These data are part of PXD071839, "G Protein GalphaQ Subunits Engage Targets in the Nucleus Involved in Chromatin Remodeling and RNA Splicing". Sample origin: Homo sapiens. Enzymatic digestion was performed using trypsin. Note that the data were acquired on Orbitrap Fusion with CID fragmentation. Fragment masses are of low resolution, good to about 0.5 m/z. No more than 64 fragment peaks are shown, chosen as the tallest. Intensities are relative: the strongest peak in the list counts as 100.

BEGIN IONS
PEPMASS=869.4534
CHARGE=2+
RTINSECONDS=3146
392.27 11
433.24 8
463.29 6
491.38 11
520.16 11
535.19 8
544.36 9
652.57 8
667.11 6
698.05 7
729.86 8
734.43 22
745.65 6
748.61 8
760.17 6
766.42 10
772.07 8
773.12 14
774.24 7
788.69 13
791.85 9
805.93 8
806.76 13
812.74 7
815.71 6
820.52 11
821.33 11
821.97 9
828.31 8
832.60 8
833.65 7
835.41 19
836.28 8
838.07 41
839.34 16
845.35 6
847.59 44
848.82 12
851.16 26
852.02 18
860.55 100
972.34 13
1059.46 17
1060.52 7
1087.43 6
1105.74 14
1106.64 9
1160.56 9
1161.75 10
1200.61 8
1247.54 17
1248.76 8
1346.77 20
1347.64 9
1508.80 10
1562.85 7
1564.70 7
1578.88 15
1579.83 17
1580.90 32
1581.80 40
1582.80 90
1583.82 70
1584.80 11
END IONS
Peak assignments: 433.24 y5, 520.16 y6 +S, 734.43 y8 +TI, 835.41 y9 +T, 972.34 y10 +H, 1059.46 y11 +S, 1160.56 y12 +T, 1247.54 y13 +S, 1346.77 y14 +V, 392.27 b1 +(tmtpro)-S, 491.38 b2 +V, 766.42 b5 +STS, 1105.74 b8 +HTT, 1087.43 b8-H2O, 1200.61 b9-H2O, 463.29 a2, 860.55 precursor-H2O²⁺, 836.28 y9 13C, 1060.52 y11 13C, 1106.64 b8 13C, 1347.64 y14 13C
Call: (tmtpro)-SVSTSHTTISGGGSR
Confidence in the match: near certain
Mods: a TMTpro tag on the N-terminus
Elemental formula: C64[13C]7H121N21[15N]2O27
Precursor mass error: -3.2 ppm
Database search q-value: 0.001
Protein: Keratin, type II cytoskeletal 1 (KRT1, P04264)
Species: Homo sapiens